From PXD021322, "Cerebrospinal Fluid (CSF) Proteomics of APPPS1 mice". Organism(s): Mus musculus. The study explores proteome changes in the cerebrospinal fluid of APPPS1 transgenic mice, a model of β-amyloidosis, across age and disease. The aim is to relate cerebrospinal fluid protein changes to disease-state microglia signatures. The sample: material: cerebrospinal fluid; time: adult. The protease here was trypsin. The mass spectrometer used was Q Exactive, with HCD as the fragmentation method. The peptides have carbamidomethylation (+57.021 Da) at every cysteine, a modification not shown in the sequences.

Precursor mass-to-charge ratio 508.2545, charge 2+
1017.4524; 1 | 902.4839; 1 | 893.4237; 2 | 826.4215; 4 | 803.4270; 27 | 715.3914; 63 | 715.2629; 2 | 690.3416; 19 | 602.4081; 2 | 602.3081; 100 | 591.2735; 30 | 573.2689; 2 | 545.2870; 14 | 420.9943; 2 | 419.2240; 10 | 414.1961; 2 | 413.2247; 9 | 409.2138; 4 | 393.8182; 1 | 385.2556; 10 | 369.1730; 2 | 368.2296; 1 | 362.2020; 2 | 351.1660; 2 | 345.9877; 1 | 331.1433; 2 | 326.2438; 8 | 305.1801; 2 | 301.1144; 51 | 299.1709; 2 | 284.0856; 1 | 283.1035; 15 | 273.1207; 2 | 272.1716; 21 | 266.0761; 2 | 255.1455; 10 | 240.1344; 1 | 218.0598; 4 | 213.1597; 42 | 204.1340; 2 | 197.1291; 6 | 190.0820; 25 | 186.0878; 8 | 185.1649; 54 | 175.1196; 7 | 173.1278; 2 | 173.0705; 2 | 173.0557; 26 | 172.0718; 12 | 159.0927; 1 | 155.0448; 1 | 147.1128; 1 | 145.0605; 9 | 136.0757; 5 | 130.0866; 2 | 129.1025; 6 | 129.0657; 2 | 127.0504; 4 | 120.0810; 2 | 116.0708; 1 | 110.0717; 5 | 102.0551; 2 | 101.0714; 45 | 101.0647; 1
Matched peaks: [(175.1196, "y1 +R"), (272.1716, "y2 +P"), (385.2556, "y3 +L"), (545.2870, "y4 +C"), (602.3081, "y5 +G"), (715.3914, "y6 +I"), (173.0557, "b2 +DG"), (301.1144, "b3 +Q"), (414.1961, "b4 +I"), (255.1455, "y2-NH3"), (368.2296, "y3-NH3"), (826.4215, "y7-NH3"), (155.0448, "b2-H2O"), (283.1035, "b3-H2O"), (284.0856, "b3-NH3"), (145.0605, "a2"), (273.1207, "a3"), (186.0878, "int(GQ)"), (218.0598, "int(GC)"), (299.1709, "int(GQI)"), (331.1433, "int(IGC)"), (101.0714, "Imm-Q")]
Call: DGQIGCLPR (99%)
Modified residues: only the fixed ones; Theoretical neutral mass: 1014.4917 Da; Precursor mass error: +2.7 ppm; Share of listed intensity explained: 56%; Bond coverage: 7 of 8; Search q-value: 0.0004; Species: Mus musculus; Measured neutral mass: 1014.494 Da